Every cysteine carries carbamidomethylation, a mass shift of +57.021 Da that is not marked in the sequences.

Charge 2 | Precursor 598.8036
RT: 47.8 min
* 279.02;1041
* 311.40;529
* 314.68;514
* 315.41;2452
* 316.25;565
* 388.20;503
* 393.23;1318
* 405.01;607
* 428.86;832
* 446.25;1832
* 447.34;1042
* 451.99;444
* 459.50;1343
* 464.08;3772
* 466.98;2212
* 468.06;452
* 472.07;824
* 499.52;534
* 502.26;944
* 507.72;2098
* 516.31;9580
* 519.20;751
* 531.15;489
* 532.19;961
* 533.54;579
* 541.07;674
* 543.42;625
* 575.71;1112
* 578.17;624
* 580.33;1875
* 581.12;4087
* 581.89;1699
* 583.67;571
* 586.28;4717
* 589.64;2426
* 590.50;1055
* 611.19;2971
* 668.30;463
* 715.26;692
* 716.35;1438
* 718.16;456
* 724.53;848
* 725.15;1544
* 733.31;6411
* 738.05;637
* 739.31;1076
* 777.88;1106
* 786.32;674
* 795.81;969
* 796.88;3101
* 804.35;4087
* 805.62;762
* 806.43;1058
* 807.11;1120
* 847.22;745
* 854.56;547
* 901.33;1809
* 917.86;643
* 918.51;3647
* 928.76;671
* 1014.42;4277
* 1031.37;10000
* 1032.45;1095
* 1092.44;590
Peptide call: LTQENFANLF (99%)
PTMs: none | Precursor error: +4.4 ppm | Matched intensity: 51% | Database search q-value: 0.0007 | Protein: HTH-type transcriptional regulator Xre (xre_3, A0A1F2PFA5) | Protein positions: 19-28 | Residues the ladder does not order: L1-Q3
Fragment annotation:
279.02: y(2)
393.23: y(3)
446.25: y(4)-H2O
464.08: y(4)
472.07: b(4)
586.28: b(5)
589.64: prec-H2O^2
611.19: y(5)
715.26: b(6)-H2O
716.35: b(6)-NH3
725.15: y(6)
733.31: b(6)
786.32: b(7)-H2O
804.35: b(7)
854.56: y(7)
901.33: b(8)-NH3
918.51: b(8)
1014.42: b(9)-NH3
1031.37: b(9)
1032.45: b(9) iso1

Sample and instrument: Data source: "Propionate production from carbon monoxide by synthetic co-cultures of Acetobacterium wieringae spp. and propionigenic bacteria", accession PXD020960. Species listed for the study: Acetobacterium wieringae and Anaerotignum neopropionicum DSM 3847. Experimental condition: strain: Acetobacterium wieringae strain JM + Anaerotignum neopropionicum DSM 3847; material: cell pellet; treatment: carbon monoxide with 20 mM acetate; medium: basal medium with 1 mM formate, 0.1 g/L yeast extract, 20 mM acetate, CO/N2/CO2 (50:30:20) headspace; time: day 15; extract: SDS lysate, in-gel trypsin digest; fraction: gel slice 3. enzyme=trypsin. Acquired on LTQ Orbitrap with CID. The fragment scans are low resolution (about ±0.5 m/z).